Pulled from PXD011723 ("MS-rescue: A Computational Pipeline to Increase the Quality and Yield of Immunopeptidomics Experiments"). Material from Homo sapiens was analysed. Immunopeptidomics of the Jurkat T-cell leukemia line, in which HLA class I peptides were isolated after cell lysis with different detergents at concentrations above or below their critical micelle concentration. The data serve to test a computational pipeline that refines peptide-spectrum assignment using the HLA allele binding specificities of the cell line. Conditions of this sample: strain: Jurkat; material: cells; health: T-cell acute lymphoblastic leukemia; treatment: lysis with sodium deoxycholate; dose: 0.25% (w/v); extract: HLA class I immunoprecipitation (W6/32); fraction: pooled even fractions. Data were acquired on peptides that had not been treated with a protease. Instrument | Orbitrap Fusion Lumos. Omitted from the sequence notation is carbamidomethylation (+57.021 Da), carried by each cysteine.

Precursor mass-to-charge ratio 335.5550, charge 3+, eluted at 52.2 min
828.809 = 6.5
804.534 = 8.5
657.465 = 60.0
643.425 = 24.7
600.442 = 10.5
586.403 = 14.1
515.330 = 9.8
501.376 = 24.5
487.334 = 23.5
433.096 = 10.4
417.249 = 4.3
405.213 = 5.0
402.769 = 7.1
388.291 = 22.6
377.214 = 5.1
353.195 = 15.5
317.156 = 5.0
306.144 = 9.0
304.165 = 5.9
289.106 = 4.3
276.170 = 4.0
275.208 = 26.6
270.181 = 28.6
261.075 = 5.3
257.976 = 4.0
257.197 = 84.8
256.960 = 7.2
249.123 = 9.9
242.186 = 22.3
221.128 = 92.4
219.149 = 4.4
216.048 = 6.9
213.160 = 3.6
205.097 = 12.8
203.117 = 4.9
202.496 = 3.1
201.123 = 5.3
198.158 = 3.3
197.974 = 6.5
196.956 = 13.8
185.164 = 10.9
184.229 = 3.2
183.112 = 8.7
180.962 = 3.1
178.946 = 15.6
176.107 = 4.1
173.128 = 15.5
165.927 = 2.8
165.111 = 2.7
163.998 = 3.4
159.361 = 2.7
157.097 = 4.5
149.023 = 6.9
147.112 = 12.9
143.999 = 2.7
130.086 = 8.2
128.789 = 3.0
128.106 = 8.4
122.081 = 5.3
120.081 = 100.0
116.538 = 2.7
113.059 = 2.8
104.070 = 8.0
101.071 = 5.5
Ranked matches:
1. VTFGVILKK (confident)
Modified residues: none; Molecular formula: C49H85N11O11; Calculated monoisotopic mass: 1003.6430 Da; Precursor mass error: +0.2 ppm; Bond coverage: 7 of 8; Protein's organism: Homo sapiens; Residues the ladder does not order: V1-T2
Ions assigned: 147.112 y1; 275.208 y2; 388.291 y3; 501.376 y4; 600.442 y5; 657.465 y6; 804.534 y7; 402.769 y7^2+; 201.123 b2; 405.213 b4; 130.086 y1-NH3; 257.197 y2-H2O; 183.112 b2-H2O; 173.128 a2; 377.214 a4; 270.181 int. GVI; 304.165 int. FGV; 306.144 int. TFG; 417.249 int. FGVI; 120.081 immonium F